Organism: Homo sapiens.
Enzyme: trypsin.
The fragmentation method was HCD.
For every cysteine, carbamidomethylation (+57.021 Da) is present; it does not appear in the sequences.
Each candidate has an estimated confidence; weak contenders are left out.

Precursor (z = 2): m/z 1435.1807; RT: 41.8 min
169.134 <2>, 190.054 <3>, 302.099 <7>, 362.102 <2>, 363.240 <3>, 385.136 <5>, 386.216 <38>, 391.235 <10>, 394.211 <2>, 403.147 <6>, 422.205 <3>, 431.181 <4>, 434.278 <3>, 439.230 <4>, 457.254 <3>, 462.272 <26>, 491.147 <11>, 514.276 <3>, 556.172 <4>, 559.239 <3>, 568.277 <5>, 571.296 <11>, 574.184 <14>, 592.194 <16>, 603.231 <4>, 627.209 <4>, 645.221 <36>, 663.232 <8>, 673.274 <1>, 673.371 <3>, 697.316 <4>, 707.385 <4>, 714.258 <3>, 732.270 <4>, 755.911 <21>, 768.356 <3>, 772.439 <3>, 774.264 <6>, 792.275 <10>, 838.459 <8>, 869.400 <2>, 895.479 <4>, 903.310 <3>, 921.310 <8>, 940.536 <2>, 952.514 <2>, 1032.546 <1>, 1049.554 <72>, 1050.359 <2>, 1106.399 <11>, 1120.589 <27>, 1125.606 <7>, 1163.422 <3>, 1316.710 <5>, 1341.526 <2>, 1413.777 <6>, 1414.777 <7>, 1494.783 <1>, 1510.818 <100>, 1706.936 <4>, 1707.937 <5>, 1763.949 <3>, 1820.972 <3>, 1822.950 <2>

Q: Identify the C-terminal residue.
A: Arginine, written R.

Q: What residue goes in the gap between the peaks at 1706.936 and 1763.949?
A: A difference of 57.013 is observed; it matches glycine (G), residue mass 57.021.

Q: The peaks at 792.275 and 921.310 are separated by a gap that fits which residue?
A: Gap 129.035: glutamate (E), residue mass 129.043.

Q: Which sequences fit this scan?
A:
- [+42.0106]-M[+15.9949]DGETAEEQGGPVPPPVAPGGPGLGGAPGGR [0.99]

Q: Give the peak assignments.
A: 190.054 [b1], 302.099 [internal-DGE], 362.102 [b3], 386.216 [y4], 391.235 [internal-PVPP], 403.147 [internal-DGET], 431.181 [internal-ETAE], 457.254 [y5], 462.272 [internal-PPPVA], 491.147 [b4], 514.276 [y6], 571.296 [y7], 574.184 [b5-H2O], 592.194 [b5], 645.221 [b6-H2O], 663.232 [b6], 707.385 [y17++], 755.911 [y18++], 774.264 [b7-H2O], 792.275 [b7], 838.459 [y10], 895.479 [y11], 903.310 [b8-H2O], 921.310 [b8], 1049.554 [y13], 1106.399 [b10], 1120.589 [y14], 1163.422 [b11], 1316.710 [y16], 1341.526 [b13-H2O], 1413.777 [y17], 1414.777 [y17 isotope], 1510.818 [y18], 1706.936 [y20], 1707.937 [y20 isotope], 1763.949 [y21], 1820.972 [y22]